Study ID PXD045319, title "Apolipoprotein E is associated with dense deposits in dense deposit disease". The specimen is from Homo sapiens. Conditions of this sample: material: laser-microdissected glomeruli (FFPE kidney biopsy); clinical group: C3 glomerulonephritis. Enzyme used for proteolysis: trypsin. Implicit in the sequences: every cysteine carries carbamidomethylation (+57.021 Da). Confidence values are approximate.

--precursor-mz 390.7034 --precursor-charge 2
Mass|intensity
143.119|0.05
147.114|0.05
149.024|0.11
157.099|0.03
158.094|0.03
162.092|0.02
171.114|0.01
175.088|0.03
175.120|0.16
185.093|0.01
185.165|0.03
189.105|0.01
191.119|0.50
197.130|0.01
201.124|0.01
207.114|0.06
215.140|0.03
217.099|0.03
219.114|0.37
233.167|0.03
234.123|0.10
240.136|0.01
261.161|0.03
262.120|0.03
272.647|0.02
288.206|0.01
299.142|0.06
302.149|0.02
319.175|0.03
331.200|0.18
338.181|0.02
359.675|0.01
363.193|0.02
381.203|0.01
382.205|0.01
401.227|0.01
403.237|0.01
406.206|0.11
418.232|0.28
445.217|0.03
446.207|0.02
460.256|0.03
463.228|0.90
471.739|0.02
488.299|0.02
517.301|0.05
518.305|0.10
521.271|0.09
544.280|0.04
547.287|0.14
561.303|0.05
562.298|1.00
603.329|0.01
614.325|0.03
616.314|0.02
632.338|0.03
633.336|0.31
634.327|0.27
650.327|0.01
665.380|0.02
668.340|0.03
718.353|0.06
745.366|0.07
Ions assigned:
* 175.120 = y1 +R
* 319.175 = y3 +GS
* 406.206 = y4 +S
* 463.228 = y5 +G
* 562.298 = y6 +V
* 633.336 = y7 +A
* 219.114 = b2 +FA
* 158.094 = y1-17
* 302.149 = y3-17
* 445.217 = y5-18
* 446.207 = y5-17
* 272.647 = y6-18^2
* 616.314 = y7-17
* 191.119 = a2
* 143.119 = AV-28 internal
* 157.099 = VG internal
* 171.114 = AV internal
Proposed sequence: FAVGSGSR
Confidence: 99%
PTMs: none | Cleavages seen: 6 of 7 | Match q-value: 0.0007 | Protein: Actin-related protein 2/3 complex subunit 1B (ARPC1B, O15143) | Observed mass: 779.392 Da | Order not shown by the fragments: G6-S7